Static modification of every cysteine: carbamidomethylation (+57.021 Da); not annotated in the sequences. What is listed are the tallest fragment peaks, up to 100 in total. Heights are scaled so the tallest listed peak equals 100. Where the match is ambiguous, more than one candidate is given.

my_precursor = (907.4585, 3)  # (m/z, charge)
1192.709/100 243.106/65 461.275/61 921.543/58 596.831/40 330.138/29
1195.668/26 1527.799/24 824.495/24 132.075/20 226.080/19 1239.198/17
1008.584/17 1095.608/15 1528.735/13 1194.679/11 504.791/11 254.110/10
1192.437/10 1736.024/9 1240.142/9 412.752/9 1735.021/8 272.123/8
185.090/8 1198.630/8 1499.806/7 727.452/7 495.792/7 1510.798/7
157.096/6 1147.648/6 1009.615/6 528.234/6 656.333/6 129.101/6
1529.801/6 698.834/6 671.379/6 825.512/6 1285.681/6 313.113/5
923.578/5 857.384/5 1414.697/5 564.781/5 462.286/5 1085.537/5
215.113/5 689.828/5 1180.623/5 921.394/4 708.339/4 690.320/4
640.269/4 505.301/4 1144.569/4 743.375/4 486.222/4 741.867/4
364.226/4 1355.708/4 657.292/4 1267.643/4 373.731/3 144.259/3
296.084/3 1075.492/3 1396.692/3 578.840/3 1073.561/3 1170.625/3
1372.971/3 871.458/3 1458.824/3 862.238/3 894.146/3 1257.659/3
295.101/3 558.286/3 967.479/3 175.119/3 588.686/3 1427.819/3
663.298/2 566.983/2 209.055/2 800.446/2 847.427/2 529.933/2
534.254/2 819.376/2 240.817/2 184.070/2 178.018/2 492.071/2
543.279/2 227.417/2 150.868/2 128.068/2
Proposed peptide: NQSPTEAEKPASSSLPSSPPPQLLTR at M+1
Posterior probability: 90%
Molecular formula: C116H191N33O42
Calculated monoisotopic mass: 2718.3824 Da
Cleavages seen: 11 of 25
Protein match: Nuclear pore complex protein Nup88 (NUP88, Q99567)
Protein positions: 33-58
Taxon: Homo sapiens
Order not fixed by the main ion series: N1-Q2, P4-T5, A7-L15, P21-T25
Matched peaks: y1 +R (175.119), y6 (727.452), y6^2 (364.226), y7 +P (824.495), y7^2 (412.752), y8 +P (921.543), y8^2 (461.275), y9 +S (1008.584), y9^2 (504.791), y10 +S (1095.608), y11^2 +P (596.831), b2 +NQ (243.106), b3 +S (330.138), b5 +PT (528.234), b6 +E (657.292), y9-18^2 (495.792), b2-17 (226.080), b3-17 (313.113), b6-17 (640.269), b14-18^2 (698.834), a2 (215.113), internal-SP-28 (157.096), internal-SP (185.090), internal-PSS-18 (254.110), internal-PSS (272.123)

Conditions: Species sampled: Homo sapiens. The digestion used trypsin. Fragmentation type: HCD.